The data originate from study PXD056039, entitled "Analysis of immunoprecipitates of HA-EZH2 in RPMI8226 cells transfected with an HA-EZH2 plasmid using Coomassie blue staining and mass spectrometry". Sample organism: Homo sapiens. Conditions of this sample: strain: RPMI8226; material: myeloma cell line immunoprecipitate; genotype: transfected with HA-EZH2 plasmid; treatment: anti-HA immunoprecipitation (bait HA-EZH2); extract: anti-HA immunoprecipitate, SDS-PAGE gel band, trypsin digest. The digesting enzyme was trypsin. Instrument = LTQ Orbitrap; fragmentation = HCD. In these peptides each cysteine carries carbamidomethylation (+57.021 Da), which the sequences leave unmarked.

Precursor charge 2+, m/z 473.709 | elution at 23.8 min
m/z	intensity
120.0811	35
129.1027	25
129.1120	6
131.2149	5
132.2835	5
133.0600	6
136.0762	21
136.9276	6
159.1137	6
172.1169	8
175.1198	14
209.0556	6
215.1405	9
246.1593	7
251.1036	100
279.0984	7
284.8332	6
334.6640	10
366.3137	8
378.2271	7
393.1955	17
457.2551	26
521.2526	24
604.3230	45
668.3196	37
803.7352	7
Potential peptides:
1) DYFQM[Oxidation]AR - 99%
Elemental formula: C41H59N11O13S; Bond coverage: 5 of 6; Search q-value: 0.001; Taxon: Homo sapiens; Neutral mass: 945.403 Da
Annotated peaks:
Imm-F 120.08
Imm-Y 136.08
y1 175.12
y2 246.16
a2 251.10
b2 279.10
y5++ 334.66
y3 393.20
y4-CH4SO 457.26
y4 521.25
y5-CH4SO 604.32
y5 668.32